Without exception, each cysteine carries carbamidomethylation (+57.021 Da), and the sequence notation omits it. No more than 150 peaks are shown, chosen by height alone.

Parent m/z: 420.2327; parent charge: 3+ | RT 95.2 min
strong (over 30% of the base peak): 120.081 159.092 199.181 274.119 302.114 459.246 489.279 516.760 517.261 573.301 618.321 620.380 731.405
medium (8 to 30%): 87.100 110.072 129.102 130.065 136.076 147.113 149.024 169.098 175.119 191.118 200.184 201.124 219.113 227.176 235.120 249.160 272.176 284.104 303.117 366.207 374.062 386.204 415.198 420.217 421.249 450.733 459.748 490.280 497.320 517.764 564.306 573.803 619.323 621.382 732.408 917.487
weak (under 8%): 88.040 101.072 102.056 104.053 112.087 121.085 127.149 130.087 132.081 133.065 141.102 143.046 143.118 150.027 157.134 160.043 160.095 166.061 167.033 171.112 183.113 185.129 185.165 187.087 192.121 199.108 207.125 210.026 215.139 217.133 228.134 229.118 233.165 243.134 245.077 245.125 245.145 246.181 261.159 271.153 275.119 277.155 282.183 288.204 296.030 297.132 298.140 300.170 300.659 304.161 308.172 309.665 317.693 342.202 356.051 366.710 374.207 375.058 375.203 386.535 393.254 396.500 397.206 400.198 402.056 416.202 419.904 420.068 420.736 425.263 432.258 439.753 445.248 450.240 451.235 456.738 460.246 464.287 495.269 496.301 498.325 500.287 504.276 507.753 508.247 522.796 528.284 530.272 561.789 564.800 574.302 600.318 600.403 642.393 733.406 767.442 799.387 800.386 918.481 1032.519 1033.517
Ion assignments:
175.12 → y(1) +R
304.16 → y(2) +E
432.26 → y(3) +K
489.28 → y(4) +G
245.15 → y(4)^2
618.32 → y(5) +E
309.67 → y(5)^2
731.41 → y(6) +I
366.21 → y(6)^2
917.49 → y(7) +W
459.25 → y(7)^2
1032.52 → y(8) +D
516.76 → y(8)^2
573.30 → y(9)^2 +L
227.18 → b(2) +LL
342.20 → b(3) +D
528.28 → b(4) +W
300.66 → y(5)-H2O^2
450.24 → y(7)-H2O^2
450.73 → y(7)-NH3^2
507.75 → y(8)-H2O^2
508.25 → y(8)-NH3^2
199.18 → a(2)
500.29 → a(4)
201.12 → LD-CO internal
215.14 → IE-CO internal
229.12 → LD internal
243.13 → IE internal
272.18 → WI-CO internal
274.12 → DW-CO internal
300.17 → WI internal
302.11 → DW internal
415.20 → LDW internal
88.04 → imm(D)
102.06 → imm(E)
112.09 → imm(R-NH3)
159.09 → imm(W)
160.10 → imm(W) M+1
200.18 → a(2) M+1
275.12 → DW-CO internal M+1
303.12 → DW internal M+1
366.71 → y(6)^2 M+1
416.20 → LDW internal M+1
451.24 → y(7)-NH3^2 M+1
459.75 → y(7)^2 M+1
460.25 → y(7)^2 M+2
490.28 → y(4) M+1
517.26 → y(8)^2 M+1
517.76 → y(8)^2 M+2
573.80 → y(9)^2 M+1
574.30 → y(9)^2 M+2
619.32 → y(5) M+1
732.41 → y(6) M+1
733.41 → y(6) M+2
1033.52 → y(8) M+1
ID: LLDWIEGKER [almost certain]
Monoisotopic mass: 1257.6717 Da | Intensity explained: 62% | Bond coverage: 9 of 9 | Source protein: Cyclin-G-associated kinase (GAK, O14976) | Taxon: Homo sapiens | Measured neutral mass: 1257.676 Da | Residues whose order the peaks leave open: none
Apparently also in the isolation window: AFGVAFVK (2+, m/z 419.75): y(1) 147.11, b(2) 219.11, y(2) 246.18, b(4) 375.20, y(4) 464.29, y(6) 620.38, y(7) 767.44

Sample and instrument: Sample species: Homo sapiens. The sample: material: glioblastoma cell line cells. MS/MS fragmentation: HCD.